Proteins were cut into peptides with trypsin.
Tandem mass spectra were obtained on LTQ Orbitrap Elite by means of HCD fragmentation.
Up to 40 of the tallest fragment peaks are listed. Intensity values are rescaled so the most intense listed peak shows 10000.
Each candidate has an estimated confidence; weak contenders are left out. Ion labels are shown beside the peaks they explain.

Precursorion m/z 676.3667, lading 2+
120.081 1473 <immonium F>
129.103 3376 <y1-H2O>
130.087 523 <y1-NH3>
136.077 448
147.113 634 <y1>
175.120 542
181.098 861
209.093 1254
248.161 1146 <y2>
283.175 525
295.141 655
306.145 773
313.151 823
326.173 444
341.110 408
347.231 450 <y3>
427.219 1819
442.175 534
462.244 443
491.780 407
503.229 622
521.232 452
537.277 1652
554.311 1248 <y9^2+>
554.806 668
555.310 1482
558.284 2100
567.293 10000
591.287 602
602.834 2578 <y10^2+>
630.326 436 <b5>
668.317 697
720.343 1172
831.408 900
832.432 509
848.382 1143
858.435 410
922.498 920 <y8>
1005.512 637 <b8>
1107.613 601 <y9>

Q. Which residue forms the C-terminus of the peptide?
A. Lysine, K.

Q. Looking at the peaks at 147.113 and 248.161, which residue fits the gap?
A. With a residue mass of 101.048, threonine (T) matches the gap of 101.048.

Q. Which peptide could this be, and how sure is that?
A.
1. FPK[+57.0215]AEFVEVTK - fairly high

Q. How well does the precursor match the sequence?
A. The m/z should be 676.3665 in theory, so the error is +0.4 ppm.

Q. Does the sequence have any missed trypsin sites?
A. Missed cleavages: none.